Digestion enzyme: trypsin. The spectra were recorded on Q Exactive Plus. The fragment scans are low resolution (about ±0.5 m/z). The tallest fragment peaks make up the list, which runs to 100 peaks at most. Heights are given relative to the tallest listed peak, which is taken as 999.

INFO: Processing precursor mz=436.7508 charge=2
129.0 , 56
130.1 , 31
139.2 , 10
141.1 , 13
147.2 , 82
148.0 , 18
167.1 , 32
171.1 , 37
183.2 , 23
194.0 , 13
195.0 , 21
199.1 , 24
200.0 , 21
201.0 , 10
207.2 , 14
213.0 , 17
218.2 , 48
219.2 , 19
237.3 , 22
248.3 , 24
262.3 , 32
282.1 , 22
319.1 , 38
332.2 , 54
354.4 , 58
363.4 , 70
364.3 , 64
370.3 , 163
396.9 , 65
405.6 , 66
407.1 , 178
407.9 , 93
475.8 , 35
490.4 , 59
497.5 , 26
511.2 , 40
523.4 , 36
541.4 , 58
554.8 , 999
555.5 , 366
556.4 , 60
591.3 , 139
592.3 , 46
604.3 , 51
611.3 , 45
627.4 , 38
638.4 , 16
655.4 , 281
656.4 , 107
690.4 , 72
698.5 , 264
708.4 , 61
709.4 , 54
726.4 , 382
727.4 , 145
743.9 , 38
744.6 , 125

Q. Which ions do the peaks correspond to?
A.
y1 147.2
b1 183.2
y2 218.2
y3 332.2
y5 490.4
b5-18 523.4
b5 541.4
y6 591.3
y6 M+1 592.3
a6 627.4
b6-17 638.4
b6 655.4
b6 M+1 656.4
y7 690.4
a7 698.5
b7-18 708.4
b7 726.4
b7 M+1 727.4

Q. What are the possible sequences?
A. (+26)-RVTGTNAK, fairly confident